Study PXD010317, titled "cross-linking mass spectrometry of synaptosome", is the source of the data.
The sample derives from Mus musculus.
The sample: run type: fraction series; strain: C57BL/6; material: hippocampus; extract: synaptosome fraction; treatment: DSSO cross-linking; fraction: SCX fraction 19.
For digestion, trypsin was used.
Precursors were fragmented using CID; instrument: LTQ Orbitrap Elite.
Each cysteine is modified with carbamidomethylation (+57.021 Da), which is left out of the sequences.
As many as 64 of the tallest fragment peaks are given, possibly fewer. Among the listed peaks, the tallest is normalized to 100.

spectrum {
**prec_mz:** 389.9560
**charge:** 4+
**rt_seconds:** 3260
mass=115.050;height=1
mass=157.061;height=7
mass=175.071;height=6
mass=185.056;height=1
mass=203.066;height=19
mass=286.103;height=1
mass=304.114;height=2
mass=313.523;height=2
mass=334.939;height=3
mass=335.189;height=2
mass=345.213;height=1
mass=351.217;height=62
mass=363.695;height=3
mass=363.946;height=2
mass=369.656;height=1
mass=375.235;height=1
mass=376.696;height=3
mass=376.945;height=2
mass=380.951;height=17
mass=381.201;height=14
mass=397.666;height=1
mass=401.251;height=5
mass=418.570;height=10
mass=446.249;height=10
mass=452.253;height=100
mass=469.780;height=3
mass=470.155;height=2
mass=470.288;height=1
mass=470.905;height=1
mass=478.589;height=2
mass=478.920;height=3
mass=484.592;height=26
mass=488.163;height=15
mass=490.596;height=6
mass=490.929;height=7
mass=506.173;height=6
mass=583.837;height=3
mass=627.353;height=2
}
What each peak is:
y7^2+	401.25
y8^2+	469.78
y8^3+	313.52
y9^3+	351.22
y10^2+	583.84
y11^2+	627.35
y11^3+	418.57
y12^3+	452.25
y13^3+	490.60
b2	203.07
b3	304.11
b5	506.17
b13^3+	470.91
b2-H2O	185.06
b3-H2O	286.10
b5-H2O	488.16
b7-H2O^2+	369.66
a2	175.07
y13^3+ 13C	490.93
Rank 1: SDTSDIHSGRLQLK - 99%
Formula: C64H109N21O24
Matched intensity: 71%
Organism: Mus musculus
Precursor neutral mass: 1555.795 Da
Stretches of unproven order: S8-L13